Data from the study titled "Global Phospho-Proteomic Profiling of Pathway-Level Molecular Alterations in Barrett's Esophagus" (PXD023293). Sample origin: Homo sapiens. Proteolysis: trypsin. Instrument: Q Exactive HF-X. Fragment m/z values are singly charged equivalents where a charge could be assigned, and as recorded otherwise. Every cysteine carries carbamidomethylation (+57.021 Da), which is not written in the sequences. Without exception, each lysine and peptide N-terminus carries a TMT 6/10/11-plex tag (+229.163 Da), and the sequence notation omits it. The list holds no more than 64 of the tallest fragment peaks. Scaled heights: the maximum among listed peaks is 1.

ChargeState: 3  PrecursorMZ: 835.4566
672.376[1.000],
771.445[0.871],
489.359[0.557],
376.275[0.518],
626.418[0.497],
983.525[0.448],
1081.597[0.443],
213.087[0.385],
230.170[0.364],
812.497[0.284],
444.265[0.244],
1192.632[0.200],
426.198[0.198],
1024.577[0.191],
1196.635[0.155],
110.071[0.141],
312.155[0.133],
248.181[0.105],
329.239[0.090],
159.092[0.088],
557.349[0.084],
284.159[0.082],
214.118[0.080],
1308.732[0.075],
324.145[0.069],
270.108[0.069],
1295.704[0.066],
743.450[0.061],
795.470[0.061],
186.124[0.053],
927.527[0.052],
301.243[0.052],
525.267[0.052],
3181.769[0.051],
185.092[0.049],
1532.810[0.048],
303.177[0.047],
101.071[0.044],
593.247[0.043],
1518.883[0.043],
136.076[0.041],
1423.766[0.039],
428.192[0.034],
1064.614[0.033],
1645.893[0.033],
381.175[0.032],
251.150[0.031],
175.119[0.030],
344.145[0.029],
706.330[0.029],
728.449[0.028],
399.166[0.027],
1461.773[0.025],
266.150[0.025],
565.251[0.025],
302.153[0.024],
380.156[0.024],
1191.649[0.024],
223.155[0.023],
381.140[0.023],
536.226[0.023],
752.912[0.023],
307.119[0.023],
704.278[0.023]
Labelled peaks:
ion	m/z
y1 +K	376.275
y2 +L	489.359
y3 +H	626.418
y4 +W	812.497
y5 +D	927.527
y6 +P	1024.577
y7 +G	1081.597
y9 +VQ	1308.732
b1 +V	329.239
b2 +D	444.265
b3 +I	557.349
b4 +D	672.376
b5 +V	771.445
b7 +PD	983.525
b9 +VN	1196.635
b10 +V	1295.704
b11 +Q	1423.766
y4-NH3	795.470
y8-H2O	1191.649
y8-NH3	1192.632
y11-NH3++	752.912
a1	301.243
a5	743.450
internal PD-CO	185.092
internal VN-CO	186.124
internal PD	213.087
internal VN	214.118
internal HL-CO	223.155
internal HL	251.150
internal GPD	270.108
internal DVP	312.155
internal WH	324.145
internal DID	344.145
internal PDW	399.166
internal PDVN	426.198
internal PDVNV	525.267
internal PDWH	536.226
Imm-Q	101.071
Imm-H	110.071
Imm-W	159.092
whole tag	230.170
Interpretation: VDIDVPDVNVQGPDWHLK
Conf.: 99%
Close rivals: none
Mods: only the fixed ones; Elemental formula: C108[13C]8H180N26[15N]2O33; Mass error: +0.1 ppm; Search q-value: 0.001; Order not shown by the fragments: P6-D7, V8-N9